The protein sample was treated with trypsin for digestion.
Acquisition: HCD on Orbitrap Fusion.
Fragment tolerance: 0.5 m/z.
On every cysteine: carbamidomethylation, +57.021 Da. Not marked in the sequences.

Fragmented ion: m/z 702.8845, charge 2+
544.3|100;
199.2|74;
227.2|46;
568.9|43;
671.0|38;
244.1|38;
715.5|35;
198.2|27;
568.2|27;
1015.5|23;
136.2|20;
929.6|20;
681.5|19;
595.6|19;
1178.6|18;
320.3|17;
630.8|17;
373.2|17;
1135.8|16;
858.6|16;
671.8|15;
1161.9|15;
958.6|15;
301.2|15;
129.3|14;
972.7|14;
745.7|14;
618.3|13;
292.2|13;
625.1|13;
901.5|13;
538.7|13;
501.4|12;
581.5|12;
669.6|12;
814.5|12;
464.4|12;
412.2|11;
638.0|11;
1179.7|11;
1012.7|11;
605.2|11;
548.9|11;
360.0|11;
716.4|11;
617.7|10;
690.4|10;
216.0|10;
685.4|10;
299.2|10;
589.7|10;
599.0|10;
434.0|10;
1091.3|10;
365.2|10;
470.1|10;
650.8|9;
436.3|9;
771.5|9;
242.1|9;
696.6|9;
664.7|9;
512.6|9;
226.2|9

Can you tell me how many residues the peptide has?
13 residues in total.

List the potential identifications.
ILYGGSVK(+43.01)PSNAR
Est. probability: 90%

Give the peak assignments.
imm. Y (136.2), a2 (199.2), b2 (227.2), y5 (544.3), b7 (690.4), y6 (715.5), y6 isotope (716.4), y7 (814.5), y8 (901.5), y9 or b9 (958.6), y10 (1015.5), y11 (1178.6), y11 isotope (1179.7)

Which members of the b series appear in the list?
b2 and b7.